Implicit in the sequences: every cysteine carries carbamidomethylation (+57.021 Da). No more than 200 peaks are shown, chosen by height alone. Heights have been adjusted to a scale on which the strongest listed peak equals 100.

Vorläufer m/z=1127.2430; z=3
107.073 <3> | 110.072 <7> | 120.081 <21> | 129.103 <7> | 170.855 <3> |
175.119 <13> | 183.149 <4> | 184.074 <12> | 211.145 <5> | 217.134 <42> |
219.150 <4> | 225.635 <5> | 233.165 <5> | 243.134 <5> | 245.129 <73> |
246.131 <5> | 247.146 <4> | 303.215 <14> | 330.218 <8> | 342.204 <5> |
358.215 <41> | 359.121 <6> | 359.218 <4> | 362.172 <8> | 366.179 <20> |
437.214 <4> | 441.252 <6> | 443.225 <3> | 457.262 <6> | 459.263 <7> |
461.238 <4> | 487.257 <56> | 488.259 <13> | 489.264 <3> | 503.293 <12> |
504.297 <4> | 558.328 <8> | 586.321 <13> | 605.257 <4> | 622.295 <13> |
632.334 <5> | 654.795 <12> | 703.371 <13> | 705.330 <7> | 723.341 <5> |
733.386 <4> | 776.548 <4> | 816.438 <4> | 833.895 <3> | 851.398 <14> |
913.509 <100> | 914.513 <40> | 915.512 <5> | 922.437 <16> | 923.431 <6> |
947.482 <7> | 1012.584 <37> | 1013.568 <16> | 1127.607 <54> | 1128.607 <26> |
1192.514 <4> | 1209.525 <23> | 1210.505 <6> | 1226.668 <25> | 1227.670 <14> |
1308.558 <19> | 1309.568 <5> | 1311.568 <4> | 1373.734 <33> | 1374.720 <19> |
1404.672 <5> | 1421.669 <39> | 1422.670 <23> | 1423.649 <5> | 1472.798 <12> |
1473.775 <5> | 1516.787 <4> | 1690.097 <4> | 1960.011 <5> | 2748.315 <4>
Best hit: DLHANATQAGDDVLPFIEVFVDVPLAEAEKR
Chance of being right: 99%
PTMs: none
Calculated monoisotopic mass: 3378.7096 Da
Precursor error: -0.7 ppm
Protein's organism: Neurospora crassa
Order not fixed by the main ion series: D1-H3, N5-A6, G10-D12, P15-E18, V21-D22, P24-L25, A28-E29
Annotated peaks: 175.119 = y1 +R | 303.215 = y2 +K | 503.293 = y4 +AE | 632.334 = y5 +E | 703.371 = y6 +A | 913.509 = y8 +PL | 457.262 = y8^2 | 1012.584 = y9 +V | 1226.668 = y11 +VD | 1373.734 = y12 +F | 1472.798 = y13 +V | 366.179 = b3 +DLH | 437.214 = b4 +A | 622.295 = b6 +NA | 723.341 = b7 +T | 362.172 = b7^2 | 851.398 = b8 +Q | 922.437 = b9 +A | 1209.525 = b12 +GDD | 605.257 = b12^2 | 1308.558 = b13 +V | 654.795 = b13^2 | 1421.669 = b14 +L | 1374.720 = b26^2 | 705.330 = b7-H2O | 183.149 = LP-CO internal | 211.145 = LP internal | 217.134 = PF-CO internal | 219.150 = VF-CO internal | 243.134 = IE internal | 245.129 = PF internal | 247.146 = VF internal | 342.204 = IEV internal | 358.215 = LPF internal | 359.121 = AGDD internal | 461.238 = VFVD internal | 487.257 = PFIE internal | 586.321 = PFIEV internal | 733.386 = PFIEVF internal | 110.072 = imm. H | 120.081 = imm. F | 246.131 = PF internal iso1 | 359.218 = LPF internal iso1 | 488.259 = PFIE internal iso1 | 489.264 = PFIE internal iso2 | 504.297 = y4 iso1 | 914.513 = y8 iso1 | 915.512 = y8 iso2 | 1227.670 = y11 iso1 | 1309.568 = b13 iso1 | 1422.670 = b14 iso1

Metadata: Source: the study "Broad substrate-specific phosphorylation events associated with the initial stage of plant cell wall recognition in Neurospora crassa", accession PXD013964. In terms of species, the sample is from Neurospora crassa. Sample conditions: strain: FGSC 2489; genotype: wild type; medium: Vogel's salts, pre-grown on 2% sucrose; treatment: D-xylose; dose: 2 mM; time: 2 minute. The peptides come from proteins digested with trypsin. Which instrument? Q Exactive.